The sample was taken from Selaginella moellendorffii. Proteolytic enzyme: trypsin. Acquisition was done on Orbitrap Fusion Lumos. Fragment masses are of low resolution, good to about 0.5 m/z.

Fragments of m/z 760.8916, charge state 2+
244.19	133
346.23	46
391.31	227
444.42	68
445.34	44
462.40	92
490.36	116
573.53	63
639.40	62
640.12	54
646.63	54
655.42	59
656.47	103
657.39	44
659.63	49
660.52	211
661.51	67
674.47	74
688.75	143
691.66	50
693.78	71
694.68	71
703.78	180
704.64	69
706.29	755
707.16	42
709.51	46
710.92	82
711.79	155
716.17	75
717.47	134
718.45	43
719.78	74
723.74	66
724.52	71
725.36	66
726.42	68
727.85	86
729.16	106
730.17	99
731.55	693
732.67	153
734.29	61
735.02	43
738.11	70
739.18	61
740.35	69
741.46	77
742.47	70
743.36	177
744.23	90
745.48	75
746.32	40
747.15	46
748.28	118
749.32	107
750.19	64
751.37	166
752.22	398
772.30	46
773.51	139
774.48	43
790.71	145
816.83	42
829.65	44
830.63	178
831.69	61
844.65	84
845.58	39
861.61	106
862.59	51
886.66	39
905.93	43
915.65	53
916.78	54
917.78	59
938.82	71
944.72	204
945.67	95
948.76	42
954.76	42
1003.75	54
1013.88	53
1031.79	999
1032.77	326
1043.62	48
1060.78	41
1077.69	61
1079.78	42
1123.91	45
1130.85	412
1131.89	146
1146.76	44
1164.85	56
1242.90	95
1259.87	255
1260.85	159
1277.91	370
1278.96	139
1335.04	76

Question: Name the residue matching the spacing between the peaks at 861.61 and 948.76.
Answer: The observed gap, 87.15, agrees with the residue mass of serine (S), 87.03.

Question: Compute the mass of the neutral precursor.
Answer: Applying (m/z − 1.00728) × 2 yields 1519.769 Da.

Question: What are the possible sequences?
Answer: WGFVSNVASESIPK (99%)

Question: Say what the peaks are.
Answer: {"y4": 444.42, "y5": 573.53, "y6": 660.52, "y7": 731.55, "y8": 830.63, "y9": 944.72, "y10": 1031.79, "y11": 1130.85, "y12": 1277.91, "b3": 391.31, "b4": 490.36, "b6": 691.66, "b7": 790.71, "b8": 861.61, "b9": 948.76, "b10": 1077.69, "b11": 1164.85, "b6-NH3": 674.47, "b7-NH3": 773.51, "b8-NH3": 844.65, "b10-NH3": 1060.78, "b11-H2O": 1146.76, "a4": 462.40, "b2 or y2": 244.19, "b12-H2O or y12-H2O": 1259.87, "precursor-H2O++": 752.22, "y6 iso1": 661.51, "y7 iso1": 732.67, "b7-NH3 iso1": 774.48, "y8 iso1": 831.69, "b8-NH3 iso1": 845.58, "b8 iso1": 862.59, "y9 iso1": 945.67, "y10 iso1": 1032.77, "y11 iso1": 1131.89, "y12 iso1": 1278.96}

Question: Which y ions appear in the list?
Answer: y4, y5, y6, y7, y8, y9, y10, y11 and y12.

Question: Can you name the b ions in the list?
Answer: b3, b4, b6, b7, b8, b9, b10 and b11.

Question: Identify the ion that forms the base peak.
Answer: You are looking at y10 at m/z 1031.79, which corresponds to the last 10 residues (SNVASESIPK), charge 1+.